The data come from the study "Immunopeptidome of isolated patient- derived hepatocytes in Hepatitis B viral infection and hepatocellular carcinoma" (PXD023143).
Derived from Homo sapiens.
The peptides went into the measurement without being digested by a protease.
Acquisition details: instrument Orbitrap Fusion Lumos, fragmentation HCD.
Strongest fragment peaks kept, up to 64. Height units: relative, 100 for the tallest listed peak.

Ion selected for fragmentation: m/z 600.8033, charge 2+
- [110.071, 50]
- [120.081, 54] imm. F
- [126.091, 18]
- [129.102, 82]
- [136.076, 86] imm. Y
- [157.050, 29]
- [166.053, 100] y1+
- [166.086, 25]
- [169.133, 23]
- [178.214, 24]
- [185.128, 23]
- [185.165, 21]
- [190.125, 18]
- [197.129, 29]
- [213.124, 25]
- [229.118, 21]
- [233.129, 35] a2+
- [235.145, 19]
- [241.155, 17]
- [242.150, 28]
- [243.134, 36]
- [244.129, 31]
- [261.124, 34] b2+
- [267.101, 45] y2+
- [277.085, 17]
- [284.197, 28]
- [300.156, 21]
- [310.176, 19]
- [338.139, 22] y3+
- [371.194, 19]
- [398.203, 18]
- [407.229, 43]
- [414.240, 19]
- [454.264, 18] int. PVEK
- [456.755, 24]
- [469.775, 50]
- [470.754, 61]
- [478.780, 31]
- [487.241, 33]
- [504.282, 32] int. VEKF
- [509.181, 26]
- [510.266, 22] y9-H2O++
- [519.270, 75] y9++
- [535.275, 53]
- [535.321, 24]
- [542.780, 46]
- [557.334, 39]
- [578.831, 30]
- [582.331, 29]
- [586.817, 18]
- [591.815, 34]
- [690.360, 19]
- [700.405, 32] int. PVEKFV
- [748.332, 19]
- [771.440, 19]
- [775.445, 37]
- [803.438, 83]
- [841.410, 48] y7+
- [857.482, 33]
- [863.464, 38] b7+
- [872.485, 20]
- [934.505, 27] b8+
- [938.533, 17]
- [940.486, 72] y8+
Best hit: YPVEKFVATM[Oxidation]
Confidence: 99%
Other contenders: none close
Calculated monoisotopic mass: 1199.5896 Da
Precursor error: +2.0 ppm
Explained intensity: 34%
Bond coverage: 6 of 9
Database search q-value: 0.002
Source protein: Cartilage-associated protein (CRTAP, O75718)
Location: 288-297
Taxon: Homo sapiens
Measured neutral mass: 1199.592 Da
Order not shown by the fragments: E4-V7